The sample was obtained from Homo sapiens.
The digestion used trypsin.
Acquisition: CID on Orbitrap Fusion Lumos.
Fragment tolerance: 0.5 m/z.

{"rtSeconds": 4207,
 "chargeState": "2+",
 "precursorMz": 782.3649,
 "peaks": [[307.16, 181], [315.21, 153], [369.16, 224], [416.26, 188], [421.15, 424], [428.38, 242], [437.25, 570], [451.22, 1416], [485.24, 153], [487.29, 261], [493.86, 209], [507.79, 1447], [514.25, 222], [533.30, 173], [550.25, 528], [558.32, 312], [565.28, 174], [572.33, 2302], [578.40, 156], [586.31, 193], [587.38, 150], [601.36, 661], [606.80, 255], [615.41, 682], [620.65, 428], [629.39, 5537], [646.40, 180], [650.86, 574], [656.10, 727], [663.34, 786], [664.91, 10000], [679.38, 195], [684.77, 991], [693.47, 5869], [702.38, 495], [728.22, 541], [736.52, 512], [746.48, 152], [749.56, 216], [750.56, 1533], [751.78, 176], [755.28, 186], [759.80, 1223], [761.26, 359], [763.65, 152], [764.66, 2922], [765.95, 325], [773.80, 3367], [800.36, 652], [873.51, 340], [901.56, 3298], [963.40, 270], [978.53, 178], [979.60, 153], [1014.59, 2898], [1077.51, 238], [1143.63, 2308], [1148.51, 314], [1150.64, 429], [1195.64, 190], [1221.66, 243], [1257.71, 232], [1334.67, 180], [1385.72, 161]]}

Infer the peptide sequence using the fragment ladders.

Since the precursor at m/z 782.3649 has charge 2+, its neutral mass is 1562.715 Da.

From a start of water plus a proton (19.018), the y ions read from the C-terminal end:
y ion 307.16: +288.14 = possibly C(+57.02) + Q (order not shown)
y ion 421.15: +113.99 = N
y ion 550.25: +129.10 = E
y ion 663.34: +113.09 = L/I
y ion 800.36: +137.02 = H
y ion 963.40: +163.04 = Y
y ion 1077.51: +114.11 = N
y ion 1148.51: +71.00 = A
From the final y ion to the whole peptide (MH+): 415.21 = W with the terminal +229.16

In the b series, reading runs from the N-terminus and begins at a proton (1.007):
b1 416.26: +415.25 = W with the terminal +229.16
b2 487.29: +71.03 = A
b3 601.36: +114.07 = N
b5 901.56: +300.20 = possibly H + Y, or N + W (order not shown)
b6 1014.59: +113.03 = L/I
b7 1143.63: +129.04 = E
b8 1257.71: +114.08 = N
b ion 1385.72: +128.01 = possibly Q, or A + G (order not shown)
From: last b ion; to: whole peptide (MH+ - H2O); difference: 159.99 = C(+57.02)

Reading, N- to C-terminus: [TMT6plex]-WANYHLEN(128.01 Da)C[Carbamidomethyl] (unresolved stretches are given as masses). L is written for L/I.

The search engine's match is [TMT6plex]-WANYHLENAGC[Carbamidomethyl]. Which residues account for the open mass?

The gap of 128.01 is AG, calculated 128.059.
Peptide mass: 1562.714 Da (calculated).

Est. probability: 0.99
Peak identities: y3 +AGC[Carbamidomethyl] (307.16) | y4 +N (421.15) | y5 +E (550.25) | y6 +L (663.34) | y7 +H (800.36) | y8 +Y (963.40) | y9 +N (1077.51) | y10 +A (1148.51) | b1 +[TMT6plex]-W (416.26) | b2 +A (487.29) | b3 +N (601.36) | b5 +YH (901.56) | b5^2 (451.22) | b6 +L (1014.59) | b6^2 (507.79) | b7 +E (1143.63) | b7^2 (572.33) | b8 +N (1257.71) | b8^2 (629.39) | b9^2 +A (664.91) | b10 +G (1385.72) | b10^2 (693.47) | b4-H2O (746.48) | a4 (736.52) | a5 (873.51) | precursor-H2O^2 (773.80)